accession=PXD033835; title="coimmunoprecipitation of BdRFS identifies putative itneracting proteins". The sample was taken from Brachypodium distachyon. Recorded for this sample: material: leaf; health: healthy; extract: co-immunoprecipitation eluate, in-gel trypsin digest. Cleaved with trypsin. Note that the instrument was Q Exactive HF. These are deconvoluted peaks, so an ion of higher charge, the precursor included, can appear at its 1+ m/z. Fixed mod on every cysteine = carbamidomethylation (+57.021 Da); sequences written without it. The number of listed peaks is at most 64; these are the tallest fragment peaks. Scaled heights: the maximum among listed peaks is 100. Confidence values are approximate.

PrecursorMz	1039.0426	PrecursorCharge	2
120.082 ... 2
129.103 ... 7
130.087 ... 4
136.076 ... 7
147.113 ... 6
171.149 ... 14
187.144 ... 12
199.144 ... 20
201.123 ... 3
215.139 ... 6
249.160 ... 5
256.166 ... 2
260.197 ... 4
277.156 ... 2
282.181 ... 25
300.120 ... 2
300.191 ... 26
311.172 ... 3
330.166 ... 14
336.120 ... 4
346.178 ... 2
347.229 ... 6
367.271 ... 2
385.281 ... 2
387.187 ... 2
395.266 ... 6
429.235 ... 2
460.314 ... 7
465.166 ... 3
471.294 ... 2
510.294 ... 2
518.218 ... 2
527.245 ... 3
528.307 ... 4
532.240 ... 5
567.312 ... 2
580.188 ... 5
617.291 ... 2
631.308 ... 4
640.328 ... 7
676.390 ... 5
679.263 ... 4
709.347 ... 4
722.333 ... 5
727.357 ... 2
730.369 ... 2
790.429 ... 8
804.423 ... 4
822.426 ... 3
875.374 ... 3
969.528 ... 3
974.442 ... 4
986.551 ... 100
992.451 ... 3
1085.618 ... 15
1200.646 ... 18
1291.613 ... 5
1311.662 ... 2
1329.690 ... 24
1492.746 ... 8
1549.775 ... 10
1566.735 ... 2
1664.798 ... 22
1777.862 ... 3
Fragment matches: y1+ +K = 147.113, y2+ +L = 260.197, y3+ +S = 347.229, y4+ +L = 460.314, y6+ +SE = 676.390, y7+ +N = 790.429, y9+ +PV = 986.551, y10+ +V = 1085.618, y11+ +D = 1200.646, y12+ +E = 1329.690, y13+ +Y = 1492.746, y14+ +G = 1549.775, y15+ +D = 1664.798, b2+ +VV = 199.144, b3+ +T = 300.191, b5+ +ID = 528.307, b9+ = 992.451, y1-H2O+ = 129.103, y1-NH3+ = 130.087, y9-NH3+ = 969.528, b3-H2O+ = 282.181, b4-H2O+ = 395.266, b5-H2O+ = 510.294, b6-H2O+ = 567.312, b9-H2O+ = 974.442, a2+ = 171.149, TI-CO internal = 187.144, VT internal = 201.123, TI internal = 215.139, PVN internal = 311.172, TID internal = 330.166, DGY internal = 336.120, TIDG internal = 387.187, VTID internal = 429.235, PVNSE internal = 527.245, PVNSEL internal = 640.328, Y immonium = 136.076
Candidates, best first:
#1 VVTIDGYEDVPVNSELSLK, 99%
Chemical formula: C92H149N21O33; Monoisotopic mass: 2076.0627 Da; Precursor error: +3.8 ppm; Explained intensity: 83%; Measured neutral mass: 2076.071 Da; Residues whose order the peaks leave open: P11-V12, S14-E15